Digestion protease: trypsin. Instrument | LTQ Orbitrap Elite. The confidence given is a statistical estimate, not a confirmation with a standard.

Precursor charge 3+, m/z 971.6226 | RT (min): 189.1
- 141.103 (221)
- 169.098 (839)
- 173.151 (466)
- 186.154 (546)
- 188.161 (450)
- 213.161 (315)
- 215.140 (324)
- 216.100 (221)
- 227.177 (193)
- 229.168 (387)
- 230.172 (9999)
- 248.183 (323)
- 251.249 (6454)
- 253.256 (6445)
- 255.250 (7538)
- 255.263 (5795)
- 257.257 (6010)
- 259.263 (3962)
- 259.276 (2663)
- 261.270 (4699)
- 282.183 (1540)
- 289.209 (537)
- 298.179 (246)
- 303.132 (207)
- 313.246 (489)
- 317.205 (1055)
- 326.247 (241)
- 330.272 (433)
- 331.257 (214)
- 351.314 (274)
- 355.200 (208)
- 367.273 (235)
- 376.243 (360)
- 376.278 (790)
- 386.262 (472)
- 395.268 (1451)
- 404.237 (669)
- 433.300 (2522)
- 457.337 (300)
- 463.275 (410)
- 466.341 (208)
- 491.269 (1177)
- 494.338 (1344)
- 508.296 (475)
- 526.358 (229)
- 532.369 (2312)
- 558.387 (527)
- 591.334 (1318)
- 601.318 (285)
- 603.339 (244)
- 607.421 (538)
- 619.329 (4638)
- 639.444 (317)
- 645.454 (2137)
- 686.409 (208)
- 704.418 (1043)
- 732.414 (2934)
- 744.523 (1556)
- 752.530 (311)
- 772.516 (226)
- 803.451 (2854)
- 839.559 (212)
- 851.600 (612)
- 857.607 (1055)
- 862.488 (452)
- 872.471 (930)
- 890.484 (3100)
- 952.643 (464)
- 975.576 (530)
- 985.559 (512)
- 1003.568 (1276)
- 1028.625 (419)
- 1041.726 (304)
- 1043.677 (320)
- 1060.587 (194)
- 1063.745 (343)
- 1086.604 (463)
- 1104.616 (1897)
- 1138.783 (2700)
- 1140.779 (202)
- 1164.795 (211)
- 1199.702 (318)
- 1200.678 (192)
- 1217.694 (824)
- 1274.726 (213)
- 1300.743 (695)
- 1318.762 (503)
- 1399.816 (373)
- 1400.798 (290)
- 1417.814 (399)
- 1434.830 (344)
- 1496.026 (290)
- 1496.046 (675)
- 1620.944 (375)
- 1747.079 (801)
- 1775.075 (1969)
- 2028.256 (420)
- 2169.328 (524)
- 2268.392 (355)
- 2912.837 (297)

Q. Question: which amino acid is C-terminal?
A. The residue is lysine (K).

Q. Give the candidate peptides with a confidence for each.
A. [+229.1629]-SSSQIASITLTVK[+229.1629]PALLVIVGK[+229.1629]
Confidence: confident, 99%

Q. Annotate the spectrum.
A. 376.278 [y1] | 433.300 [y2] | 532.369 [y3] | 645.454 [y4] | 744.523 [y5] | 857.607 [y6] | 1041.726 [y8] | 1138.783 [y9] | 1496.046 [y10] | 317.205 [b1] | 404.237 [b2] | 491.269 [b3] | 619.329 [b4] | 732.414 [b5] | 803.451 [b6] | 890.484 [b7] | 1003.568 [b8] | 1104.616 [b9] | 1217.694 [b10] | 1417.814 [b12] | 1775.075 [b13] | 1028.625 [b16++] | 2169.328 [b17] | 2268.392 [b18] | 601.318 [b4-H2O] | 872.471 [b7-H2O] | 985.559 [b8-H2O] | 1086.604 [b9-H2O] | 1200.678 [b10-NH3] | 1300.743 [b11-H2O] | 1399.816 [b12-H2O] | 1400.798 [b12-NH3] | 289.209 [a1] | 376.243 [a2] | 463.275 [a3] | 591.334 [a4] | 704.418 [a5] | 862.488 [a7] | 975.576 [a8] | 1747.079 [a13] | 2912.837 [prec] | 282.183 [int PAL] | 303.132 [int SSQ] | 326.247 [int LLV] | 395.268 [int PALL] | 494.338 [int PALLV] | 526.358 [int K[+229.1629]PA] | 558.387 [int TVK[+229.1629]] | 607.421 [int PALLVI] | 639.444 [int K[+229.1629]PAL] | 230.172 [tag ion]

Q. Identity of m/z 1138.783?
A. m/z 1138.783 is due to y9, that is, the last 9 residues (PALLVIVGK), charge 1+.

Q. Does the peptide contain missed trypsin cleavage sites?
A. The peptide contains none.